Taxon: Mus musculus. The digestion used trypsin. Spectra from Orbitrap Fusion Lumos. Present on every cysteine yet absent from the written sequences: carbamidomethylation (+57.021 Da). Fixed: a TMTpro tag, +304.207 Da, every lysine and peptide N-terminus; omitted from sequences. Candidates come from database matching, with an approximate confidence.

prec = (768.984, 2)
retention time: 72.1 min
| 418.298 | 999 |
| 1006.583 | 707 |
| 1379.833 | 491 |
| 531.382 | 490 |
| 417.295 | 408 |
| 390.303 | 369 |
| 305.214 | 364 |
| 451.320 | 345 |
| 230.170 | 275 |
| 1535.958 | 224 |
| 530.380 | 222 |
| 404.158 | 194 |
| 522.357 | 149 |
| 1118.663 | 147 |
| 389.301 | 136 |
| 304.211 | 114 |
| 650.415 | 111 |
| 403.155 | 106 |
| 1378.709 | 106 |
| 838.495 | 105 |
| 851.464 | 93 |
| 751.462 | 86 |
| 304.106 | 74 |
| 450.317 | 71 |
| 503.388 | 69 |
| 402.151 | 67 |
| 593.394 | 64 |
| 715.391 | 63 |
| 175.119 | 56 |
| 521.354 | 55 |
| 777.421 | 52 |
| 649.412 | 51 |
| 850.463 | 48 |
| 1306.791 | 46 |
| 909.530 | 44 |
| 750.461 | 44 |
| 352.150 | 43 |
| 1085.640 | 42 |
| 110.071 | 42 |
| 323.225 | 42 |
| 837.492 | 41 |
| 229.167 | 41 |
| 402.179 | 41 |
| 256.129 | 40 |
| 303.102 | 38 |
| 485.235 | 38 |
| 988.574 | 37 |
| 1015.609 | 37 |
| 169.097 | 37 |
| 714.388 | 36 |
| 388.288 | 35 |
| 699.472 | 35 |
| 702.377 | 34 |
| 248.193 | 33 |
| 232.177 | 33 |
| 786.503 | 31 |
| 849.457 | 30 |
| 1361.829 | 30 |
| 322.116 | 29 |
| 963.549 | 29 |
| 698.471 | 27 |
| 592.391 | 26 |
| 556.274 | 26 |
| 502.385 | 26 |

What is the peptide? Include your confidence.
#1 IIPASTGAAK (99%)

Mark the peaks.
internal PA (169.097); internal PAS (256.129); cleaved tag (305.214); a1 (390.303); b1 (418.298); y1 (451.320); internal PASTGA (485.235); a2 (503.388); y2 (522.357); b2 (531.382); y3 (593.394); y4 (650.415); b4 (699.472); y5 (751.462); b5 (786.503); y6 (838.495); y7 (909.530); y8-H2O (988.574); y8 (1006.583); b8 (1015.609)

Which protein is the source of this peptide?
Glyceraldehyde-3-phosphate dehydrogenase (Gapdh, P16858), residues 204 to 213 (other genes whose proteins hold it: 5).

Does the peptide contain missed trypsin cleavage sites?
None.

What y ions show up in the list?
y1, y2, y3, y4, y5, y6, y7 and y8.